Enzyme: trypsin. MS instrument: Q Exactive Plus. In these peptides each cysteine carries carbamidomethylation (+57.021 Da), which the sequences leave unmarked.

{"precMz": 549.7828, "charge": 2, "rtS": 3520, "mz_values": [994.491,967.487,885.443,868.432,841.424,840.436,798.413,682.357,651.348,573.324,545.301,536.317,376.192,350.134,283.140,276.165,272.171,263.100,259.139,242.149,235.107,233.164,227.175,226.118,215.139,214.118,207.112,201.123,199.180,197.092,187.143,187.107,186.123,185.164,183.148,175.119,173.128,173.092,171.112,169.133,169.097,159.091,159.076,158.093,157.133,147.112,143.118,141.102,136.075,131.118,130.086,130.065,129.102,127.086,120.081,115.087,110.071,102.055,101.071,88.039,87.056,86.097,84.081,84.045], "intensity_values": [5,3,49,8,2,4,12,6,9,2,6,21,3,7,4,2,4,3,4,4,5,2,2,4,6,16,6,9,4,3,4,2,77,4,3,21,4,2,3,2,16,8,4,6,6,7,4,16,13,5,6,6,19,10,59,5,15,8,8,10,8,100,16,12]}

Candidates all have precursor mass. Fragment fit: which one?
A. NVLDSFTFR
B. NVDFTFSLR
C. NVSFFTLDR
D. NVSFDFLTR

D = NVSFDFLTR.

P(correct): 0.99
Peak annotations: {"86.097": "Imm-L/I", "87.056": "a1", "88.039": "Imm-D", "120.081": "Imm-F", "158.093": "y1-NH3", "169.097": "internal VS-H2O", "175.119": "y1", "186.123": "a2", "187.107": "internal VS", "187.143": "internal LT-CO", "197.092": "b2-NH3", "207.112": "internal SF-CO", "214.118": "b2", "215.139": "internal LT", "235.107": "internal SF", "259.139": "y2-NH3", "263.100": "internal FD", "276.165": "y2", "283.140": "b3-H2O", "350.134": "internal SFD", "536.317": "y4", "651.348": "y5", "798.413": "y6", "885.443": "y7", "967.487": "y8-NH3"}